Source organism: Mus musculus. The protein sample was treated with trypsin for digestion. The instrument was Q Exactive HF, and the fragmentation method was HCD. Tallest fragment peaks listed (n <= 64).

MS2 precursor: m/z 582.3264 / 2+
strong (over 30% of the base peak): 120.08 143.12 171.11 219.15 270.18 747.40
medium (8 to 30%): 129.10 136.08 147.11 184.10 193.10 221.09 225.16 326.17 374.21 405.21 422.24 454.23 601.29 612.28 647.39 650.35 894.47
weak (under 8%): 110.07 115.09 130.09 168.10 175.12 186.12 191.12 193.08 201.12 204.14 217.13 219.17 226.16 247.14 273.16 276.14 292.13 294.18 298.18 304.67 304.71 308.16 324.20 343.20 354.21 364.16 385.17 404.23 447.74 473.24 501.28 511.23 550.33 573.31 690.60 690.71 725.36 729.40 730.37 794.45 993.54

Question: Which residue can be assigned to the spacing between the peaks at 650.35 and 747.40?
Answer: The gap is 97.05, which matches proline (P), residue mass 97.05.

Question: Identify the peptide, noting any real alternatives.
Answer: GIVFPK[Succinyl]QFK (0.99)

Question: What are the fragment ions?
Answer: 120.08: F immonium, 129.10: y1-H2O, 130.09: y1-NH3, 143.12: a2, 147.11: y1, 171.11: b2, 219.15: internal VF-CO, 247.14: internal VF, 270.18: b3, 276.14: internal QF, 294.18: y2, 298.18: internal PK[Succinyl]-CO, 326.17: internal PK[Succinyl], 374.21: y5^2+, 404.23: y3-H2O, 405.21: y3-NH3, 422.24: y3, 447.74: y6^2+, 454.23: internal PK[Succinyl]Q, 473.24: internal FPK[Succinyl], 601.29: internal FPK[Succinyl]Q, 650.35: y4, 730.37: y5-NH3, 747.40: y5, 894.47: y6, 993.54: y7